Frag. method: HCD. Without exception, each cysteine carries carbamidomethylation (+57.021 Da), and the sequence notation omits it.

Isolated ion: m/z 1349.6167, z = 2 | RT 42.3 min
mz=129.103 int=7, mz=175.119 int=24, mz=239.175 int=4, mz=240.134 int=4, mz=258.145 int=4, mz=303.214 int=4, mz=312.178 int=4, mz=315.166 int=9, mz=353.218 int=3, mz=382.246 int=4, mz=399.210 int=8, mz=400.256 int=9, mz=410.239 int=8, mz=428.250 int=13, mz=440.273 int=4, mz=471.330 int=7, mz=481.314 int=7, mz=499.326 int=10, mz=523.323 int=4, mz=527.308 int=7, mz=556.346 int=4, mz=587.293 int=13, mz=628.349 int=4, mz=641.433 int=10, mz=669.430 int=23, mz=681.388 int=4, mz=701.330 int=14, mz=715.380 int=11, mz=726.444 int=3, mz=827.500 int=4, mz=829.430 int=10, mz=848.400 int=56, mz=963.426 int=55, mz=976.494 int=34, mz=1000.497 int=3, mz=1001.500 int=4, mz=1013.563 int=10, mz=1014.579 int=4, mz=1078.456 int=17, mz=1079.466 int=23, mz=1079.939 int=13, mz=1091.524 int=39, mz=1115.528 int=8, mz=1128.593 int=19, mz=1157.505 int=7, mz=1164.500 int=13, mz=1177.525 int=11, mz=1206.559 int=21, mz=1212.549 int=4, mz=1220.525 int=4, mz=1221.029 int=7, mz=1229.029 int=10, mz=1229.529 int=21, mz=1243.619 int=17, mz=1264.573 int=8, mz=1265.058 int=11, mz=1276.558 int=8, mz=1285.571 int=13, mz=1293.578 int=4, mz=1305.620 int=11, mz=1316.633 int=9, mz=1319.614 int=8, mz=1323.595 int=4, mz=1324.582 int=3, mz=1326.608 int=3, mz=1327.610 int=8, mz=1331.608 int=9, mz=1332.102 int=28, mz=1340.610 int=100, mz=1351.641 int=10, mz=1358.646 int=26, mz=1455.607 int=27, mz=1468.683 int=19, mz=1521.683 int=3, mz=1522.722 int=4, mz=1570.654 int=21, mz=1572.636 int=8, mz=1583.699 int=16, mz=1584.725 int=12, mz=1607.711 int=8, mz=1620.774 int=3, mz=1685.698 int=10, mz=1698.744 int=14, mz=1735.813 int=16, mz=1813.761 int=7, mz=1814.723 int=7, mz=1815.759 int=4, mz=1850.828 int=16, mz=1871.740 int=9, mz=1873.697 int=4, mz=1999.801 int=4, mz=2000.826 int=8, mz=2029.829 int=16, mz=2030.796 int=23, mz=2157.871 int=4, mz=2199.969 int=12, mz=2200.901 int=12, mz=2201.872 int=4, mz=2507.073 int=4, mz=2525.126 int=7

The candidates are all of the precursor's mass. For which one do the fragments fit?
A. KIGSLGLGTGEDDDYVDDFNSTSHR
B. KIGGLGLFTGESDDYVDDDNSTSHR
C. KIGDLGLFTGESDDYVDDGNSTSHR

Result: A, KIGSLGLGTGEDDDYVDDFNSTSHR. b and y ions that find a matching peak: 28 for A, 7 for B and 7 for C.

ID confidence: secure
Peak annotations: [(175.119, "y1"), (312.178, "y2"), (399.210, "y3"), (587.293, "y5"), (701.330, "y6"), (848.400, "y7"), (963.426, "y8"), (1078.456, "y9"), (1177.525, "y10"), (1455.607, "y12"), (1570.654, "y13"), (1814.723, "y15"), (1871.740, "y16"), (2029.829, "y18"), (1229.029, "y23++"), (1285.571, "y24++"), (499.326, "b5"), (556.346, "b6"), (669.430, "b7"), (726.444, "b8"), (827.500, "b9"), (1013.563, "b11"), (1128.593, "b12"), (1243.619, "b13"), (1358.646, "b14"), (1620.774, "b16"), (1735.813, "b17"), (1850.828, "b18"), (1220.525, "y23-NH3++"), (1276.558, "y24-H2O++"), (481.314, "b5-H2O"), (2507.073, "b24-NH3"), (471.330, "a5"), (641.433, "a7"), (240.134, "int. IGS-H2O"), (258.145, "int. IGS"), (315.166, "int. GSLG"), (1079.466, "y9 M+1"), (1221.029, "y23-NH3++ M+1"), (1229.529, "y23++ M+1")]